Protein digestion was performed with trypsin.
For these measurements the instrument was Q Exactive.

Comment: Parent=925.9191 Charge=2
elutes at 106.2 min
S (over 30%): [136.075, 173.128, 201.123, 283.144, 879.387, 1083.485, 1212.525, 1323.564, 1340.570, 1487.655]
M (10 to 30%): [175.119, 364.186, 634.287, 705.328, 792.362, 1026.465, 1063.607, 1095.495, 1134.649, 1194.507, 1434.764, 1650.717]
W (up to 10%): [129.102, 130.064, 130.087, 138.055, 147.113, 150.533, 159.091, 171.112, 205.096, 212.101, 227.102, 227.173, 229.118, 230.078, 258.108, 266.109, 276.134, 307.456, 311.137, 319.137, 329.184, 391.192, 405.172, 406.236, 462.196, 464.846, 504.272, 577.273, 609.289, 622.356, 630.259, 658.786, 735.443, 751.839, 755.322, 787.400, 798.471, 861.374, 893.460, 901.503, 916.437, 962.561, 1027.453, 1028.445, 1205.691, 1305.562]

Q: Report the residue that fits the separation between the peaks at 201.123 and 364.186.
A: Peak-to-peak difference 163.063; matches tyrosine (Y), residue mass 163.063.

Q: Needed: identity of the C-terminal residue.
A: Arginine, written R.

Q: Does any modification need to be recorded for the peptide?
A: The answer is no.

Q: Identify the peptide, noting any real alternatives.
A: TVYFQEGFSSAGWTDR
Estimated probability: 0.99

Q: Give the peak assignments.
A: 136.075 -> imm Y, 159.091 -> imm W, 173.128 -> a2, 175.119 -> y1, 201.123 -> b2, 205.096 -> int GF, 258.108 -> int QE, 276.134 -> int FQ, 283.144 -> int YF-CO, 311.137 -> int YF, 364.186 -> b3, 391.192 -> y3, 462.196 -> int FQEG, 577.273 -> y4, 634.287 -> y5, 705.328 -> y6, 792.362 -> y7, 861.374 -> y8-H2O, 879.387 -> y8, 1026.465 -> y9, 1083.485 -> y10, 1194.507 -> y11-H2O, 1212.525 -> y11, 1323.564 -> y12-NH3, 1340.570 -> y12, 1487.655 -> y13, 1650.717 -> y14